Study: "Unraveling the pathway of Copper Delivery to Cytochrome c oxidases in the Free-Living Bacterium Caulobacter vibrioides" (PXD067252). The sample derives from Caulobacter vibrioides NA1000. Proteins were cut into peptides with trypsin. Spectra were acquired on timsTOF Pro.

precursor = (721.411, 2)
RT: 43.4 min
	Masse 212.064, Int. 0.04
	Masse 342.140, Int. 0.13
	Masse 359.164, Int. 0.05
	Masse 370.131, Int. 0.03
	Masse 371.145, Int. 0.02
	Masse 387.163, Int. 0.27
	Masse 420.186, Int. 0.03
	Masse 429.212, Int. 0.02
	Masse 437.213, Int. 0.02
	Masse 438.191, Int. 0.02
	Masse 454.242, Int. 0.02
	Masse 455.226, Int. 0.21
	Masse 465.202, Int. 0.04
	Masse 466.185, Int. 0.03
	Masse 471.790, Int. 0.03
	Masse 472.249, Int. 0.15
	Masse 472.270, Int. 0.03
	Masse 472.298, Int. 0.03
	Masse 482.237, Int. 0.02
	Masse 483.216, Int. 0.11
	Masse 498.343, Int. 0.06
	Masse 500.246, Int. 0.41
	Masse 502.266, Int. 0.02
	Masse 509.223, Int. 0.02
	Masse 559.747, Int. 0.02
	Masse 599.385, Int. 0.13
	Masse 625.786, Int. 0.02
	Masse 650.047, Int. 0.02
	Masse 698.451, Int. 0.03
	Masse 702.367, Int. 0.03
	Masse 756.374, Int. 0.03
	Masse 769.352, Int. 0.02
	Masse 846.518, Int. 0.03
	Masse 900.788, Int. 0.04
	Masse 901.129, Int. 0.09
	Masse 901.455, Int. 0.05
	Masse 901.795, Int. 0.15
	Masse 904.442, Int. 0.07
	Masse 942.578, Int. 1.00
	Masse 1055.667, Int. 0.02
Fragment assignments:
mz,ion
370.131,b4-NH3
387.163,b4
429.212,int SNNI
471.790,y8++
472.249,a5
482.237,b5-H2O
483.216,b5-NH3
498.343,y4
500.246,b5
599.385,y5
698.451,y6
942.578,y8
1055.667,y9
Plausible peptides:
  ASNNIPFVTPLLR | 90%
PTMs: none | Bonds covered: 5 of 12 | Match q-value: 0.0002 | From protein: S-adenosylmethionine-dependent methyltransferase (CCNA_00065, A0A0H3C5V4) | Taxon: Caulobacter vibrioides